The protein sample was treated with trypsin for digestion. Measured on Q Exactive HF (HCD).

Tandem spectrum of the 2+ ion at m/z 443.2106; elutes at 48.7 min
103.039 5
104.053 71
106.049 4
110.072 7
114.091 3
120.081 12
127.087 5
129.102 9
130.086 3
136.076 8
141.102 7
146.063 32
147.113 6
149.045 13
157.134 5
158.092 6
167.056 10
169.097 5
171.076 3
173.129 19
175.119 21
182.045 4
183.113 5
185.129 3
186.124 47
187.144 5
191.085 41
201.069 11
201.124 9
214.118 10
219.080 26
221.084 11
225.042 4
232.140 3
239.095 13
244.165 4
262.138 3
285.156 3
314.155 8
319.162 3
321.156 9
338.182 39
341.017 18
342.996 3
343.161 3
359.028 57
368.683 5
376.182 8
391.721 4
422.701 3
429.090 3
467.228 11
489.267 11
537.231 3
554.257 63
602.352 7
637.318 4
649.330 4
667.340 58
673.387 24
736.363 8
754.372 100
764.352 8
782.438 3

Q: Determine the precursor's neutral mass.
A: By the relation M = (m/z − 1.00728) × 2, M is 884.407 Da.

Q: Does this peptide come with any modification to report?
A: No, none.

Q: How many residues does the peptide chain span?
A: 7 residues in total.

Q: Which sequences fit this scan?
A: MSLSEYR
Confidence: near certain

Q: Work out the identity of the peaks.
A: 104.05 -> Imm-M, 136.08 -> Imm-Y, 158.09 -> y1-NH3, 173.13 -> internal SL-CO, 175.12 -> y1, 183.11 -> internal SL-H2O, 191.09 -> a2, 201.07 -> b2-H2O, 201.12 -> internal SL, 219.08 -> b2, 314.16 -> b3-H2O, 321.16 -> y2-NH3, 338.18 -> y2, 368.68 -> y6-H2O^2, 467.23 -> y3, 537.23 -> y4-NH3, 554.26 -> y4, 649.33 -> y5-H2O, 667.34 -> y5, 736.36 -> y6-H2O, 754.37 -> y6

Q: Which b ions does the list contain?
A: b2.

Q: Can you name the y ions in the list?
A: y1, y2, y3, y4, y5 and y6.

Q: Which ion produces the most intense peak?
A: m/z 754.372 is assigned as y6, that is, the last 6 residues (SLSEYR), charge 1+.